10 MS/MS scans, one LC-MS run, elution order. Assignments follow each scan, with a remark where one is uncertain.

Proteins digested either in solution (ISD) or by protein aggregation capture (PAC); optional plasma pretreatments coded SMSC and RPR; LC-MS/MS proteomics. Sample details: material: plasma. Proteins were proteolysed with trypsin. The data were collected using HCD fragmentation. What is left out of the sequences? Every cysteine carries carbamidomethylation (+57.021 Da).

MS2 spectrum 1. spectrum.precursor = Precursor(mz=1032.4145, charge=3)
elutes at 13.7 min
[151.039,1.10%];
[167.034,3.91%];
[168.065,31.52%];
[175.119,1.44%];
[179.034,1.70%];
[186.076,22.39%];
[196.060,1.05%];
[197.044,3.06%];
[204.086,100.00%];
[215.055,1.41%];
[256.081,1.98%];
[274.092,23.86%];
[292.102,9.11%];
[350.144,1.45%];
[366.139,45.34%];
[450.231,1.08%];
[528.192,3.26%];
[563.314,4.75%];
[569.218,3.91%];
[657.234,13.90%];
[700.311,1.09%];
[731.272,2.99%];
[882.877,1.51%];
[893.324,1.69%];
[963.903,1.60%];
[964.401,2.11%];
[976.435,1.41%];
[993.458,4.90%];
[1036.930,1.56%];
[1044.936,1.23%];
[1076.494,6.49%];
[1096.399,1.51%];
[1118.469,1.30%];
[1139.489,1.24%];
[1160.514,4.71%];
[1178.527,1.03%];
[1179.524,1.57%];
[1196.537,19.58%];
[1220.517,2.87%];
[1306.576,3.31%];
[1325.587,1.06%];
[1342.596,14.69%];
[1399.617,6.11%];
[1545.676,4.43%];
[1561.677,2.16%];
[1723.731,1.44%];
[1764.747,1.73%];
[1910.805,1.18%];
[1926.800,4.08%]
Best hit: N[Glycan:HexNAc5Hex4Fuc1NeuAc1]NSDISSTR at M+1 - 0.90
Chemical formula: C118H196N20O75; Order not shown by the fragments: N1-D4, S6-T8
Peak labels:
168.065 HexNAc-2H2O oxonium
175.119 y_1
186.076 HexNAc-H2O oxonium
204.086 HexNAc oxonium
274.092 NeuAc-H2O oxonium
292.102 NeuAc oxonium
366.139 HexHexNAc oxonium
450.231 y_4
528.192 Hex2HexNAc oxonium
563.314 y_5
657.234 HexHexNAcNeuAc oxonium
700.311 Y2++
993.458 Y0
1196.537 Y1
1342.596 Y1+Fuc
1399.617 Y2
1545.676 Y2+Fuc
1561.677 Y3
1723.731 Y4

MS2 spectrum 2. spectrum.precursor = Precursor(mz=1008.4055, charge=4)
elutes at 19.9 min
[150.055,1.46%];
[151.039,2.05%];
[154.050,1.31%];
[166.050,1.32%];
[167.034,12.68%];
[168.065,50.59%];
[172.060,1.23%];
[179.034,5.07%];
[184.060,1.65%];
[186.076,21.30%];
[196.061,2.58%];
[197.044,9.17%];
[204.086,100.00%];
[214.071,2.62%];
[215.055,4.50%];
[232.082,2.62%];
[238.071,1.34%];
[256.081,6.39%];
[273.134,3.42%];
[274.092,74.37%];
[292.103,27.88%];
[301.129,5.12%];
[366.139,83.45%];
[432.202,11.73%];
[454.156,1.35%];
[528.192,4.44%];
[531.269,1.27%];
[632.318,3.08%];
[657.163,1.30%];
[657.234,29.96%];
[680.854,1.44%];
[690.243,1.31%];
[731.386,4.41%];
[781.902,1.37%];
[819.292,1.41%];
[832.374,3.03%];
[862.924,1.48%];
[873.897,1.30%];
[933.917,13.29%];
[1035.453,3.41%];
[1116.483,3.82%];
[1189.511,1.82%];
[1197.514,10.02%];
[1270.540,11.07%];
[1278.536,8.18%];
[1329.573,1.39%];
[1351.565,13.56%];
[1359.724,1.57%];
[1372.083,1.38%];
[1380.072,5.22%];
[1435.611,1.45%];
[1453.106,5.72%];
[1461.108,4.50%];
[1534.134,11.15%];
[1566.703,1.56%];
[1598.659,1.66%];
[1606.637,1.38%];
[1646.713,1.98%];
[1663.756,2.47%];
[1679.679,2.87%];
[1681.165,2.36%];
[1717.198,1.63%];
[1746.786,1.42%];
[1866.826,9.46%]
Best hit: HYTNSSQDVTVPCR plus an N-glycan near 2367 Da; its composition is open - 0.90
Peak labels:
168.065 HexNAc-2H2O oxonium
186.076 HexNAc-H2O oxonium
204.086 HexNAc oxonium
273.134 a_2
274.092 NeuAc-H2O oxonium
292.103 NeuAc oxonium
301.129 b_2
366.139 HexHexNAc oxonium
432.202 y_3
528.192 Hex2HexNAc oxonium
531.269 y_4
632.318 y_5
657.234 HexHexNAcNeuAc oxonium
731.386 y_6
832.374 Y0++
933.917 Y1++
1035.453 Y2++
1116.483 Y3++
1197.514 Y4++
1278.536 Y5++
1663.756 Y0
1866.826 Y1

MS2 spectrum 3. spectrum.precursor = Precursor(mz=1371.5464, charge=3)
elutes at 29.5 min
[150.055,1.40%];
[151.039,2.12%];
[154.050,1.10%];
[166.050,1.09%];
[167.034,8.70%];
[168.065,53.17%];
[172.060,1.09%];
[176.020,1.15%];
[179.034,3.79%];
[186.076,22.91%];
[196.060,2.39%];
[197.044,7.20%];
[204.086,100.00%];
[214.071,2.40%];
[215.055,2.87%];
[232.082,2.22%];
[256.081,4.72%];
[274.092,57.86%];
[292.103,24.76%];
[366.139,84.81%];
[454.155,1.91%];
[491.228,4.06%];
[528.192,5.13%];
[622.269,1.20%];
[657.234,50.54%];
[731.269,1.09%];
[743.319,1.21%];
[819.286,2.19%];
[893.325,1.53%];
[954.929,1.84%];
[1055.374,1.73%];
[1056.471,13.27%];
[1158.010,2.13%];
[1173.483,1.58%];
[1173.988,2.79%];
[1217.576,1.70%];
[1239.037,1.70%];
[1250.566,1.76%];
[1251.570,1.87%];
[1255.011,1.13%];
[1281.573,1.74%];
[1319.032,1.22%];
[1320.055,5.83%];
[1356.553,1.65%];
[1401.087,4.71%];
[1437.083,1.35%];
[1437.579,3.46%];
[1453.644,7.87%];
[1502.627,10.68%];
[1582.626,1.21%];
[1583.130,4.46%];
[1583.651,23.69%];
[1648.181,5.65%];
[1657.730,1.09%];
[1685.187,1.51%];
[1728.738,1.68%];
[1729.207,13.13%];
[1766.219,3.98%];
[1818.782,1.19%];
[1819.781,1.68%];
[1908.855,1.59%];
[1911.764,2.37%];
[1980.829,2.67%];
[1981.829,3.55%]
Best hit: LGNWSAMPSCK with an N-glycan of about 2862 Da, composition not settled - 0.90
Peak labels:
168.065 HexNAc-2H2O oxonium
186.076 HexNAc-H2O oxonium
204.086 HexNAc oxonium
274.092 NeuAc-H2O oxonium
292.103 NeuAc oxonium
366.139 HexHexNAc oxonium
491.228 y_4
528.192 Hex2HexNAc oxonium
622.269 y_5
657.234 HexHexNAcNeuAc oxonium
743.319 b_7-NH3
1250.566 Y0
1251.570 Y0 13C
1453.644 Y1
1818.782 Y3
1819.781 Y3 13C
1980.829 Y4
1981.829 Y4 13C

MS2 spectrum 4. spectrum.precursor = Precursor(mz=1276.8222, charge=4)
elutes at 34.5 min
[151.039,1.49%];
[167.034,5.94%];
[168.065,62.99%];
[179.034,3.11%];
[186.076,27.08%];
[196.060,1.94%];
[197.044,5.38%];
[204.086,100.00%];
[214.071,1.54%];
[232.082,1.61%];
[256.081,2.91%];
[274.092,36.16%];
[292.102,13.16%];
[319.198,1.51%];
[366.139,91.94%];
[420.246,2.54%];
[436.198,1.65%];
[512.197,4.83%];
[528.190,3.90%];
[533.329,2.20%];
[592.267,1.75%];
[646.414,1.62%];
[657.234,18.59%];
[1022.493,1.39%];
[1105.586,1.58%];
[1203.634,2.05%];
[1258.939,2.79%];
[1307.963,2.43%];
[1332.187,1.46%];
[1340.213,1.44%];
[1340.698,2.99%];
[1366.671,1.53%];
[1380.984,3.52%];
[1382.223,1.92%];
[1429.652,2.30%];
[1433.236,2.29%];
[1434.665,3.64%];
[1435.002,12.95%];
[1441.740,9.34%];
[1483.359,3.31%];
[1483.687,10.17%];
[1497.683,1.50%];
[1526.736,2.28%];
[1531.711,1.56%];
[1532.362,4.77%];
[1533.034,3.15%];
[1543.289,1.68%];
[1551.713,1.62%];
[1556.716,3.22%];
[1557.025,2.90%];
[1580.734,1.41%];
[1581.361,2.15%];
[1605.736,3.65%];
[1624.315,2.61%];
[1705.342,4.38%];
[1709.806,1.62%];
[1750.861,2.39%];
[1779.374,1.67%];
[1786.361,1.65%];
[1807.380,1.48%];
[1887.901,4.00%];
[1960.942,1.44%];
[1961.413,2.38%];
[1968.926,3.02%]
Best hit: MVSHHN[Glycan:HexNAc5Hex6Fuc1NeuAc1]LTTGATLINEQWLLTTAK - 0.90
Chemical formula: C211H343N39O103S; Order not shown by the fragments: M1-H5, N6-I14, N15-W18, T22-K24
Peak labels:
168.065 HexNAc-2H2O oxonium
186.076 HexNAc-H2O oxonium
204.086 HexNAc oxonium
274.092 NeuAc-H2O oxonium
292.102 NeuAc oxonium
319.198 y_3
366.139 HexHexNAc oxonium
420.246 y_4
512.197 HexHexNAcFuc oxonium
528.190 Hex2HexNAc oxonium
533.329 y_5
592.267 b_5
646.414 y_6
657.234 HexHexNAcNeuAc oxonium
1203.634 y_10
1441.740 Y1++
1543.289 Y2++
1624.315 Y3++
1705.342 Y4++
1786.361 Y5++

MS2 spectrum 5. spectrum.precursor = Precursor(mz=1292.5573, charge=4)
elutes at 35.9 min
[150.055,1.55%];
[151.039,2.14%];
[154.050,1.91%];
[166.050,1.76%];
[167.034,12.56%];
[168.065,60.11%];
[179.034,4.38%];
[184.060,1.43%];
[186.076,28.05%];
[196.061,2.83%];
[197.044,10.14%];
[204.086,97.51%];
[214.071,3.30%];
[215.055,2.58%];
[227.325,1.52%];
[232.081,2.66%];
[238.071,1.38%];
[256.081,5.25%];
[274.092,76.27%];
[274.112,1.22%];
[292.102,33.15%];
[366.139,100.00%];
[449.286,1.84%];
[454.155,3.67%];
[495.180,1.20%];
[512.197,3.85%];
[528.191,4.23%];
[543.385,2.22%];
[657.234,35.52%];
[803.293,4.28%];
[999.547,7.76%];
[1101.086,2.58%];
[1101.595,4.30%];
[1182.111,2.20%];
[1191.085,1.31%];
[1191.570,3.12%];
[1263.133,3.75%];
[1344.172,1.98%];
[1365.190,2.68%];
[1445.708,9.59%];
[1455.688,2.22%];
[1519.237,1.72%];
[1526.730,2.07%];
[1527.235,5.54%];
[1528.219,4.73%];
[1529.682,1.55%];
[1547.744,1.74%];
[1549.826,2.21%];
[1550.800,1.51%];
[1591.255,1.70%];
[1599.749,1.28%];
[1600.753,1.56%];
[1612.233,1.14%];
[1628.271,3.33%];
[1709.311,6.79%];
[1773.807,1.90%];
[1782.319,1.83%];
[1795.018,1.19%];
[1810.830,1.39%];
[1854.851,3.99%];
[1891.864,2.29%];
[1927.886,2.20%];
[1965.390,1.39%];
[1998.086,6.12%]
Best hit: unidentified

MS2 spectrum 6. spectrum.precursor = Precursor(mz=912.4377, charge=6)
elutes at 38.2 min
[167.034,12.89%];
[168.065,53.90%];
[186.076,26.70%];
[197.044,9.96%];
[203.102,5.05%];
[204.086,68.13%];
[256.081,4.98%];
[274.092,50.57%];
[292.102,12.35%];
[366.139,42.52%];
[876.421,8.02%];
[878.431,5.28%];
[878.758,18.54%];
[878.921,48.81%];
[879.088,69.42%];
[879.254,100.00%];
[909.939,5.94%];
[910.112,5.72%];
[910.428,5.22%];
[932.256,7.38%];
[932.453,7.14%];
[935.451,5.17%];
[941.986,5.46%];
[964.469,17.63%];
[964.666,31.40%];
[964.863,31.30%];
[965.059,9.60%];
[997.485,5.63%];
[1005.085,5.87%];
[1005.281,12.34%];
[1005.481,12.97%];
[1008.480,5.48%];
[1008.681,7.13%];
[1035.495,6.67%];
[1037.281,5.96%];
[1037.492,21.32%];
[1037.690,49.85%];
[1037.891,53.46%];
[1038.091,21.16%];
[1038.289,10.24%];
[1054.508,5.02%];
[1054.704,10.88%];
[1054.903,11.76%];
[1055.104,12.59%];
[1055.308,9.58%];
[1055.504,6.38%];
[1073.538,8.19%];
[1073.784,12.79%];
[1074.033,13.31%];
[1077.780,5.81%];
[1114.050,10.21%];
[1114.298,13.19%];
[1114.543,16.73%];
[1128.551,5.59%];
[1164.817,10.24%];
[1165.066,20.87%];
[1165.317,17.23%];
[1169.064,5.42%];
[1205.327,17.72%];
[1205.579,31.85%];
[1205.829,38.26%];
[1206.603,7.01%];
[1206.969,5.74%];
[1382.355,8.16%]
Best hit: not identified

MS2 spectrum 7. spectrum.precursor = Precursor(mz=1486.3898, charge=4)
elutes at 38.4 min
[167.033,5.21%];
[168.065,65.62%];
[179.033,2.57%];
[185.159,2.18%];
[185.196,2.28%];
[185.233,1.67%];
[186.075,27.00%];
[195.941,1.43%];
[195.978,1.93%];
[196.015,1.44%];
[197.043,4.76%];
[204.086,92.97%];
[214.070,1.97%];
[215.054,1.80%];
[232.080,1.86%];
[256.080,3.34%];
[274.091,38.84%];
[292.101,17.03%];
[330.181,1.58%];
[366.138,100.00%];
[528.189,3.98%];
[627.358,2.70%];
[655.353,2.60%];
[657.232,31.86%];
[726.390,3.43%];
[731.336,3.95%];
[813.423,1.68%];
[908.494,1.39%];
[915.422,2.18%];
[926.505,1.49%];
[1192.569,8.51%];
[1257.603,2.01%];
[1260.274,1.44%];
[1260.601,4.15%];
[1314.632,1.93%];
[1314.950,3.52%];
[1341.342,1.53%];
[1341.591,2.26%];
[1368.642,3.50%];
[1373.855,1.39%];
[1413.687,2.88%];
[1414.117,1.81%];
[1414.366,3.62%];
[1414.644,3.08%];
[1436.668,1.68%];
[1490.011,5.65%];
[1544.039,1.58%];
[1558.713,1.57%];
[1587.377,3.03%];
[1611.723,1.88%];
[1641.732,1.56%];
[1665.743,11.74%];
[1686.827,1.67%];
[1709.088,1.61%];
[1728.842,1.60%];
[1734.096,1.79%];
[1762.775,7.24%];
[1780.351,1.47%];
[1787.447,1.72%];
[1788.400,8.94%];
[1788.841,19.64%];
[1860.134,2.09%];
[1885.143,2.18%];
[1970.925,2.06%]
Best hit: FSLLGHASISCTVEN[Glycan:HexNAc5Hex6NeuAc2]ETIGVWRPSPPTCEK - 0.90
Chemical formula: C245H389N47O118S2; Order not shown by the fragments: F1-H6, S10-I18, G19-V20, W21-R22, P23-S24, P25-K30
Peak labels:
168.065 HexNAc-2H2O oxonium
186.075 HexNAc-H2O oxonium
204.086 HexNAc oxonium
274.091 NeuAc-H2O oxonium
292.101 NeuAc oxonium
330.181 b_3-H2O
366.138 HexHexNAc oxonium
528.189 Hex2HexNAc oxonium
627.358 a_6
655.353 b_6
657.232 HexHexNAcNeuAc oxonium
726.390 b_7
731.336 y_6
813.423 b_8
908.494 b_9-H2O
915.422 y_8
926.505 b_9
1192.569 Y1+++
1257.603 y_10
1260.274 Y2+++
1260.601 Y2+++ 13C
1413.687 y_12
1686.827 Y0++
1970.925 Y3++

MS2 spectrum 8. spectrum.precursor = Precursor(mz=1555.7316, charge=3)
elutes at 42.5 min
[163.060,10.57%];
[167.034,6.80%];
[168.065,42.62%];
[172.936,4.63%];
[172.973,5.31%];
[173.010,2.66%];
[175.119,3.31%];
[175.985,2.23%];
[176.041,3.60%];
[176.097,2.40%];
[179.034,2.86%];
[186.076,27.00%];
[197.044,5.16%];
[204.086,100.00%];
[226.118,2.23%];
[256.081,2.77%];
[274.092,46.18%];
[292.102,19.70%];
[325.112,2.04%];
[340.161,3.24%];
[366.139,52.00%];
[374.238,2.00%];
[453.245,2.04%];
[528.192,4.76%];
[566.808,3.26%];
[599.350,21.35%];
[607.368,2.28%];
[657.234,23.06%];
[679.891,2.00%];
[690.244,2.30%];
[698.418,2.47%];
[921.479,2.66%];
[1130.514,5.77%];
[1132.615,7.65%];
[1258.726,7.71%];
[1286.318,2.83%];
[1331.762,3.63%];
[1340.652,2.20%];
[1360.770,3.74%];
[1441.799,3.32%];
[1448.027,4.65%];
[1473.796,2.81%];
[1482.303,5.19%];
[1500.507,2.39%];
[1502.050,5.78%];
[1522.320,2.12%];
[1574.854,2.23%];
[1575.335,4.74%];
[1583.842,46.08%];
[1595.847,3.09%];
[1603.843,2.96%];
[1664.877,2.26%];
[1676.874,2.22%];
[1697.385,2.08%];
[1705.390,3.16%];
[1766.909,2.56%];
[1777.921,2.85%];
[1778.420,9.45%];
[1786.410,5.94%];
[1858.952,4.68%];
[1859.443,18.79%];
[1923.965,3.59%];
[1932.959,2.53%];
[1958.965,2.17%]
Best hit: no confident match

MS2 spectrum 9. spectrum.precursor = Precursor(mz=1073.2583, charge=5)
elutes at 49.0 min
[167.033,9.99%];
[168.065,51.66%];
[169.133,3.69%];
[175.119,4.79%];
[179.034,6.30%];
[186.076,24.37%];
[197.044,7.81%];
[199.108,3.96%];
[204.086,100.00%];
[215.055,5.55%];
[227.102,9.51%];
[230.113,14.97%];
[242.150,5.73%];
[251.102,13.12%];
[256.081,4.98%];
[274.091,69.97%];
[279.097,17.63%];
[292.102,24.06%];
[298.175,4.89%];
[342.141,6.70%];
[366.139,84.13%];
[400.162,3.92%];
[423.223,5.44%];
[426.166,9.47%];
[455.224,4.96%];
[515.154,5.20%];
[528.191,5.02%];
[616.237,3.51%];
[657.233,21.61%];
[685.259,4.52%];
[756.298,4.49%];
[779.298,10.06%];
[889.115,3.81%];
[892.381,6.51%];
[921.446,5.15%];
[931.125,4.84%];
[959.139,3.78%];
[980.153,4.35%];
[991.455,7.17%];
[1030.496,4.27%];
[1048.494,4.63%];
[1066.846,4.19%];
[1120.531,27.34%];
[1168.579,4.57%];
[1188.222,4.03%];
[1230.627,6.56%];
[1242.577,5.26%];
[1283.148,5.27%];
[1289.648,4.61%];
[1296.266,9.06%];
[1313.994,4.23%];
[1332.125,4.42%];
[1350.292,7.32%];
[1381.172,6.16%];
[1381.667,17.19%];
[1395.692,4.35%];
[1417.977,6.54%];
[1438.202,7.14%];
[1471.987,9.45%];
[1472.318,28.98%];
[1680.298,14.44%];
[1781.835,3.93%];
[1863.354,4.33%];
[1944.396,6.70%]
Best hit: DFHSEYIVSASN[Glycan:HexNAc4Hex5NeuAc2]FTSQLSSQVEQFLHR at M+1 - 0.90
Chemical formula: C224H342N44O107; Order not shown by the fragments: D1-H3, S4-E5, S9-L17, S18-H26
Peak labels:
168.065 HexNAc-2H2O oxonium
175.119 y_1
186.076 HexNAc-H2O oxonium
204.086 HexNAc oxonium
242.150 int QL
274.091 NeuAc-H2O oxonium
292.102 NeuAc oxonium
366.139 HexHexNAc oxonium
400.162 b_3
528.191 Hex2HexNAc oxonium
616.237 b_5
657.233 HexHexNAcNeuAc oxonium
779.298 b_6
892.381 b_7
991.455 b_8
1120.531 Y1+++
1188.222 Y2+++
1230.627 y_10
1296.266 Y4+++
1350.292 Y5+++
1680.298 Y1++
1781.835 Y2++

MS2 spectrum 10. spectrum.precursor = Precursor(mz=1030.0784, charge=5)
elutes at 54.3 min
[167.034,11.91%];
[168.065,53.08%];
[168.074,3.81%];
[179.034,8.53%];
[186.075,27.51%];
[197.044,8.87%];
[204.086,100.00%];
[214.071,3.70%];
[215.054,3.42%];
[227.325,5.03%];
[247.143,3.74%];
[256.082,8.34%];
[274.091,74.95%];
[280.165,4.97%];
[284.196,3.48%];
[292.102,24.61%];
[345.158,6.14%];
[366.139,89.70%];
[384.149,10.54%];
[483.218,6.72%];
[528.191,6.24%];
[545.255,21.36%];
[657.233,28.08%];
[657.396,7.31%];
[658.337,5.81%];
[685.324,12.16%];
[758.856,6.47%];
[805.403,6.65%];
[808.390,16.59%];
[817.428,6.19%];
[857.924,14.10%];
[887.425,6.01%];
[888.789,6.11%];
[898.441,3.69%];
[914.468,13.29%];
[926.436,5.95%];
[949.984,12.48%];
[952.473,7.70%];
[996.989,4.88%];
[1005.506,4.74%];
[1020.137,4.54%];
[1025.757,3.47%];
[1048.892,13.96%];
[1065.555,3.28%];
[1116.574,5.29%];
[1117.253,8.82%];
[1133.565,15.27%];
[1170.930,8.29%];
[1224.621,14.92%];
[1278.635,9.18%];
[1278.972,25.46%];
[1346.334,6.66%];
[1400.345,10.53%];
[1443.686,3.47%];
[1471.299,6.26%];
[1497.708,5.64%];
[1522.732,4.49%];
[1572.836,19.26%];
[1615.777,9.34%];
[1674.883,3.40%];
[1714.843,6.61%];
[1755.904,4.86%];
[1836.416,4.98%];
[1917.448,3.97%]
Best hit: KLSSWVLLMKYLGN[Glycan:HexNAc4Hex5NeuAc2]ATAIFFLPDEGK - 0.90
Chemical formula: C224H353N37O97S; Order not shown by the fragments: K1-A17, P22-K26
Peak labels:
168.065 HexNAc-2H2O oxonium
186.075 HexNAc-H2O oxonium
204.086 HexNAc oxonium
274.091 NeuAc-H2O oxonium
292.102 NeuAc oxonium
366.139 HexHexNAc oxonium
528.191 Hex2HexNAc oxonium
545.255 y_5
657.233 HexHexNAcNeuAc oxonium
658.337 y_6
805.403 y_7
952.473 y_8
1048.892 Y1+++
1065.555 y_9
1116.574 Y2+++
1224.621 Y4+++
1278.635 Y5+++
1278.972 Y5+++ 13C
1471.299 Y0++
1572.836 Y1++
1836.416 Y4++
1917.448 Y5++